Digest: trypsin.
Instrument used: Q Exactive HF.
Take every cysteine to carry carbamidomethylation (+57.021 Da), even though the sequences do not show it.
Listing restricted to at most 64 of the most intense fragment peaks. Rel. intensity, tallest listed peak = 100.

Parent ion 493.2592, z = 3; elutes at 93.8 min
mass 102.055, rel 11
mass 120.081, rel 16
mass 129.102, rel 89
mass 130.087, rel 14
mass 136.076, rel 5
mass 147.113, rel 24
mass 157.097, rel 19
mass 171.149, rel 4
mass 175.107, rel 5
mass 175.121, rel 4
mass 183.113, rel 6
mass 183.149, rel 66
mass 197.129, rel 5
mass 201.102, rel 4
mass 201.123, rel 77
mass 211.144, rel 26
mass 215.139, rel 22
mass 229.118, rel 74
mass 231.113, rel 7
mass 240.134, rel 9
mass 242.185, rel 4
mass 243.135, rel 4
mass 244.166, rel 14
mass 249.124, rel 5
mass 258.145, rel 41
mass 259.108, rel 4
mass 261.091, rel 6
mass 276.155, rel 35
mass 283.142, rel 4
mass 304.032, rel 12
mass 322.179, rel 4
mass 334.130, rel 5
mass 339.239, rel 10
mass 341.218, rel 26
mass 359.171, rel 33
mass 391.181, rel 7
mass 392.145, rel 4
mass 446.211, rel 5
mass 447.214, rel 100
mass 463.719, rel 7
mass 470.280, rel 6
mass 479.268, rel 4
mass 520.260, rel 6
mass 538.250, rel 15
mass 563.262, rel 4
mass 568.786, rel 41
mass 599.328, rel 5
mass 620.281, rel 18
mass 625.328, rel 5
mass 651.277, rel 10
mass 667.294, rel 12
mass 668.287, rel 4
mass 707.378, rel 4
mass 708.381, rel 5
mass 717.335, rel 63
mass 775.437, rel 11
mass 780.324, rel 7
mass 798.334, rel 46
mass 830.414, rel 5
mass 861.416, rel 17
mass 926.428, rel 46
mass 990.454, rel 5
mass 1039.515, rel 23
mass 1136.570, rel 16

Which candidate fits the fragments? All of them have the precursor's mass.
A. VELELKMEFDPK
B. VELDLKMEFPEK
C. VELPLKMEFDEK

It is C, VELPLKMEFDEK. b and y ions with a match: 6 for A, 6 for B and 14 for C.

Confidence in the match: 0.99
Peak assignments:
  129.102 y1-H2O+
  201.123 a2+
  229.118 b2+
  183.149 int LP-CO
  798.334 y6+
  926.428 y7+
  258.145 y2-H2O+
  568.786 y9++
  276.155 y2+
  211.144 int LP
  147.113 y1+
  1039.515 y8+
  215.139 int EL-CO
  1136.570 y9+
  120.081 immonium F
  538.250 y4+
  130.087 y1-NH3+
  667.294 y5+
  102.055 immonium E
  339.239 int PLK
  780.324 y6-H2O+
  391.181 y3+
  463.719 y7++
  470.280 int PLKM
  520.260 y8++
  261.091 int ME
  625.328 y10++
  242.185 int LK
  243.135 int EL
  392.145 int EFD